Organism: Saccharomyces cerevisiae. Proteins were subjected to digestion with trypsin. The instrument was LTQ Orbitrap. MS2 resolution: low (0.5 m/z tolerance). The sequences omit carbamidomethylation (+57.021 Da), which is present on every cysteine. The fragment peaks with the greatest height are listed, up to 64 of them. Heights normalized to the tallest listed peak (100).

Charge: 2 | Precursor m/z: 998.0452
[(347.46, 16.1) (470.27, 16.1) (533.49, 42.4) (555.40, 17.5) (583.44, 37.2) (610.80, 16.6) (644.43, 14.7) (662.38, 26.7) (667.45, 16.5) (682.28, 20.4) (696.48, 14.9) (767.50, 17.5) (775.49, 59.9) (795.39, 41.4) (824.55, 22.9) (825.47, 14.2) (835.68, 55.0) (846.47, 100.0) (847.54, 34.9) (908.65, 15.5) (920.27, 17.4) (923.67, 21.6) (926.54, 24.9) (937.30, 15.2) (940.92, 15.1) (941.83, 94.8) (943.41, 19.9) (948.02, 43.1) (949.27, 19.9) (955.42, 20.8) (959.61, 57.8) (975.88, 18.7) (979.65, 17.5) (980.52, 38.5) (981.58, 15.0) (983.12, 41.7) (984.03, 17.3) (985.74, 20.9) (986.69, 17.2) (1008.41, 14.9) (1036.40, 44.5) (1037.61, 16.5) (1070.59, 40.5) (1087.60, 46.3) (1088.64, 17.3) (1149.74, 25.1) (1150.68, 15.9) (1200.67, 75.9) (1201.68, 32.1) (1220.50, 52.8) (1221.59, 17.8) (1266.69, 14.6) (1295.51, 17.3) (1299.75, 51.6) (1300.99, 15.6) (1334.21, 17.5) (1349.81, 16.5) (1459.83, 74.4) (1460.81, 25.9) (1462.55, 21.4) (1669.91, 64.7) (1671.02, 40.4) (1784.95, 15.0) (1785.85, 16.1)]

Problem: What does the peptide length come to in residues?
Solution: 18 residues long.

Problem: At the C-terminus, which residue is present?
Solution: Lysine (K).

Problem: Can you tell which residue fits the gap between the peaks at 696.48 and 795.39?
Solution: The spacing comes out at 98.91. That corresponds to valine (V), residue mass 99.07.

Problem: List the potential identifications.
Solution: IPDPLCVIQIALEGEISK
Confidence: confident

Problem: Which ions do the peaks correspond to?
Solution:
- 533.49: y_5
- 662.38: y_6
- 775.49: y_7
- 846.47: y_8
- 959.61: y_9
- 1087.60: y_10
- 1200.67: y_11
- 1299.75: y_12
- 1459.83: y_13
- 1669.91: y_15
- 835.68: y_15^2+
- 1784.95: y_16
- 941.83: y_17^2+
- 696.48: b_6
- 795.39: b_7
- 908.65: b_8
- 1149.74: b_10
- 644.43: y_6-18
- 1070.59: y_10-17
- 767.50: a_7
- 847.54: y_8 13C
- 1088.64: y_10 13C
- 1150.68: b_10 13C
- 1201.68: y_11 13C
- 1460.81: y_13 13C
- 1671.02: y_15 13C
- 1785.85: y_16 13C

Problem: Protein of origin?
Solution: RNA cytidine acetyltransferase (KRE33, P53914), residues 579 to 596.

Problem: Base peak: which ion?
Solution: Peak m/z 846.47 -> y_8: the last 8 residues (ALEGEISK), charge 1+.

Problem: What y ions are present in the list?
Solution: y5, y6, y7, y8, y9, y10, y11, y12, y13, y15, y16 and y17.